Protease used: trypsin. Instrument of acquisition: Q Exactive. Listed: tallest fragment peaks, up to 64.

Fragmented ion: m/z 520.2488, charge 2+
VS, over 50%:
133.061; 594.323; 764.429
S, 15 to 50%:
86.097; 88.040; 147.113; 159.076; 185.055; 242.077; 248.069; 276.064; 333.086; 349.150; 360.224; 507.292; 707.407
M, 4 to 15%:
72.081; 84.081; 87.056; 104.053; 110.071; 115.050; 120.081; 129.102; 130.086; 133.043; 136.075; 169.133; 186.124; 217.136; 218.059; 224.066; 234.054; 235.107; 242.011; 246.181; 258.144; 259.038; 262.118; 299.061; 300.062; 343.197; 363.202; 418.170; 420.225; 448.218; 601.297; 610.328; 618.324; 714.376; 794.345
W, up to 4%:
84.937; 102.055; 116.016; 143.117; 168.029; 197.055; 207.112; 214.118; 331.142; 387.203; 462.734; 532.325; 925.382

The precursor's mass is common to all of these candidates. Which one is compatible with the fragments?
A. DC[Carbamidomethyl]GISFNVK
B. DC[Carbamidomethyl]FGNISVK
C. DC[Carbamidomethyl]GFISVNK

A, that is, DC[Carbamidomethyl]GISFNVK.

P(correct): 0.99
Assignments: [(72.08, "immonium V"), (84.08, "immonium K-NH3"), (86.10, "immonium L/I"), (87.06, "immonium N"), (88.04, "a1"), (120.08, "immonium F"), (129.10, "y1-H2O"), (130.09, "y1-NH3"), (133.04, "immonium C(cam)"), (147.11, "y1"), (186.12, "internal NV-CO"), (207.11, "internal SF-CO"), (214.12, "internal NV"), (218.06, "internal C[Carbamidomethyl]G"), (235.11, "internal SF"), (246.18, "y2"), (248.07, "a2"), (258.14, "internal GIS"), (262.12, "internal FN"), (276.06, "b2"), (331.14, "internal C[Carbamidomethyl]GI"), (333.09, "b3"), (343.20, "y3-NH3"), (349.15, "internal SFN"), (360.22, "y3"), (448.22, "internal SFNV"), (462.73, "y8(2+)"), (507.29, "y4"), (594.32, "y5"), (707.41, "y6"), (764.43, "y7")]